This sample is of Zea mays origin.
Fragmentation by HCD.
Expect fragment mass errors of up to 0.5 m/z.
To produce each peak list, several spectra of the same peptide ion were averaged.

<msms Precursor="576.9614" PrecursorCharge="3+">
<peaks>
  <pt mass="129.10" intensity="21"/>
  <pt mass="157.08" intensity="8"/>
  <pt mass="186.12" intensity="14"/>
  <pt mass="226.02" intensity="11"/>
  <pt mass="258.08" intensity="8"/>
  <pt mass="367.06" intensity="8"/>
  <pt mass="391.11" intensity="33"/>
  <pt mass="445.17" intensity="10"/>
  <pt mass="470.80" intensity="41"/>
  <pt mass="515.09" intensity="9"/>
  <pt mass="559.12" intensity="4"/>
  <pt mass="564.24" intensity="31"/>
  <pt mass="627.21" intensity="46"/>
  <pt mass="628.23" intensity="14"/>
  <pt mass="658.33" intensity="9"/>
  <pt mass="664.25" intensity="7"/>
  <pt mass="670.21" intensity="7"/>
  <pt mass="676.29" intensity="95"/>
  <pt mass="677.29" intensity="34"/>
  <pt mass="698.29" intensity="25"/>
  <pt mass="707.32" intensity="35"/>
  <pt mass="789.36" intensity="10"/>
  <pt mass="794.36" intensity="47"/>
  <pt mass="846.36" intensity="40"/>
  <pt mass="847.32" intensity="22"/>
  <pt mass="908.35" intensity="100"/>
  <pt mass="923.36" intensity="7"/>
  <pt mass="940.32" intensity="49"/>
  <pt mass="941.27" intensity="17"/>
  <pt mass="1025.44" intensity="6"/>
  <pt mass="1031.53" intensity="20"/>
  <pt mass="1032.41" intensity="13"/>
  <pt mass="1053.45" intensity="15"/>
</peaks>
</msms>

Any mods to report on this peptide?
Yes. On the peptide: oxidation on M5.

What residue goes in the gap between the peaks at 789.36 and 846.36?
Between the peaks lies a gap of 57.00, matching glycine (G), for which the residue mass is 57.02.

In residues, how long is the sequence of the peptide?
17 residues.

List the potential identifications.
{"AHASM[Oxidation]LAGQGLITATDR": "firm, 99%"}

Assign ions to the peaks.
y1-H2O (157.08); b5++ (258.08); b4 (367.06); y3 (391.11); y4-NH3 (445.17); b10++ (470.80); b6 (627.21); b6 M+1 (628.23); y6-H2O (658.33); y6 (676.29); y6 M+1 (677.29); b7 (698.29); y7 (789.36); y8 (846.36); y8 M+1 (847.32); b10-NH3 (923.36); b10 (940.32); b10 M+1 (941.27); a11 (1025.44); y10 (1031.53); y10 M+1 (1032.41); b11 (1053.45)

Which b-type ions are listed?
b4, b5, b6, b7, b10 and b11.

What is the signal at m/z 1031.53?
m/z 1031.53 is assigned as y10, that is, the last 10 residues (GQGLITATDR), charge 1+.